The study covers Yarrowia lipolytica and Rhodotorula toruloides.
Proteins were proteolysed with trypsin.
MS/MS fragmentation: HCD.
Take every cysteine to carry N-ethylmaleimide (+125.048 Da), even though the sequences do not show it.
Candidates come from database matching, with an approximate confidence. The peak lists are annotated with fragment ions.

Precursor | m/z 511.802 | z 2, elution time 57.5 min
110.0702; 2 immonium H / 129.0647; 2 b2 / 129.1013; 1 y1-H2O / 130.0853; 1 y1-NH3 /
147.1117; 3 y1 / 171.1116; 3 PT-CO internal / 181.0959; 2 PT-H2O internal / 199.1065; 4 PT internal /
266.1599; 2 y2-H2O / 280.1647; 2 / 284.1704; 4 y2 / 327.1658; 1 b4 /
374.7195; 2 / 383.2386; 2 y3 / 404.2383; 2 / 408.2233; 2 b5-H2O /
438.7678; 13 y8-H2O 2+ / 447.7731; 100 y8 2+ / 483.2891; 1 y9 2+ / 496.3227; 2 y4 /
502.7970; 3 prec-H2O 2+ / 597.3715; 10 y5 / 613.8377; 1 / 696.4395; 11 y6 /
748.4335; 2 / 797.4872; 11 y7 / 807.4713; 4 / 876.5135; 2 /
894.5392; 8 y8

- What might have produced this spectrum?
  {"GAPTVTIVHK": 0.99}

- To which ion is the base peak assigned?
  m/z 447.7731 is y8 2+: the last 8 residues (PTVTIVHK), charge 2+.

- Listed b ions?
  b2 and b4.

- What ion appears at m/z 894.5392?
  It is y8 at m/z 894.5392: the last 8 residues (PTVTIVHK), charge 1+.